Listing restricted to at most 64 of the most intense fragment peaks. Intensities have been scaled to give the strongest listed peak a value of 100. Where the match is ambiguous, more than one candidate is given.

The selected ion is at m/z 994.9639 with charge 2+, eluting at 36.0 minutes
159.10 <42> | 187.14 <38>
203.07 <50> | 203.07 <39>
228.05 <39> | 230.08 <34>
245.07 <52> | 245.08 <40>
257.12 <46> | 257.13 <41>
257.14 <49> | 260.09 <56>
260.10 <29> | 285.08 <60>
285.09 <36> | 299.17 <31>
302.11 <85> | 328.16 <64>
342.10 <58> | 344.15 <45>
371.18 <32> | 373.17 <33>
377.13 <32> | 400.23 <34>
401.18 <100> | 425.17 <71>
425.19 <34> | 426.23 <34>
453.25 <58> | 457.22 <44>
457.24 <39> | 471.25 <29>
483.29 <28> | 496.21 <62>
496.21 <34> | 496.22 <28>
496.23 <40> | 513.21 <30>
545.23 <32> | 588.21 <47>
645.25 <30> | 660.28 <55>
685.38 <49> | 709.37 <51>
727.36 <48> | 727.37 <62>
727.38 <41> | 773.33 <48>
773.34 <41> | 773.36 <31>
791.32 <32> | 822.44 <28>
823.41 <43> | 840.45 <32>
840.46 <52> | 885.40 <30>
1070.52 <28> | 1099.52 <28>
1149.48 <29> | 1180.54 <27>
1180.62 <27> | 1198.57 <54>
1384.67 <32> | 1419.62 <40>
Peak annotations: {"377.13": "y3", "791.32": "y6", "1149.48": "y10", "471.25": "b5", "727.37": "b8", "840.45": "b9", "1099.52": "b12", "1384.67": "b14", "245.08": "y2-NH3", "588.21": "y5-NH3", "453.25": "b5-H2O", "709.37": "b8-H2O", "822.44": "b9-H2O", "1180.62": "b13-H2O", "187.14": "a2", "257.12": "internal-QGA", "260.09": "internal-SGD", "328.16": "internal-QGAA", "344.15": "internal-DID", "401.18": "internal-DVW"}
Proposed sequence: TIQGAANALSGDVWDIDNE
Probability correct: 0.90
Alternative assignments: none in contention
Mods: none | Chemical formula: C84H129N23O33 | Theoretical neutral mass: 1987.9123 Da | Share of listed intensity explained: 32% | Bonds covered: 7 of 18 | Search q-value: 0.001 | From protein: Transferrin receptor protein 1 (TFRC, P02786) | Measured neutral mass: 1987.913 Da | Order not shown by the fragments: T1-A5, A6-A8, S10-D12, D15-I16, D17-E19

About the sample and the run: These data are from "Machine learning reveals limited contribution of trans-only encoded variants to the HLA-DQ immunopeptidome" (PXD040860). The biological source of the sample is Homo sapiens. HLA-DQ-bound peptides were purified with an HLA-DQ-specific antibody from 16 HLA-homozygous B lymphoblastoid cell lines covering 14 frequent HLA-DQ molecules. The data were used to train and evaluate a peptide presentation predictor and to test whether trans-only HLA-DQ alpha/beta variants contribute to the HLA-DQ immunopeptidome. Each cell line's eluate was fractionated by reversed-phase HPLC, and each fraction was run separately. The sample: run type: fraction series; strain: IHW09084; material: HLA-homozygous B lymphoblastoid cells; medium: RPMI with 15% fetal bovine serum and sodium pyruvate; extract: HLA-DQ-bound peptides (SPVL3 antibody affinity eluate); fraction: RP-HPLC fraction 24. Digestion: none; peptides measured without protease treatment. Instrument | TripleTOF 5600.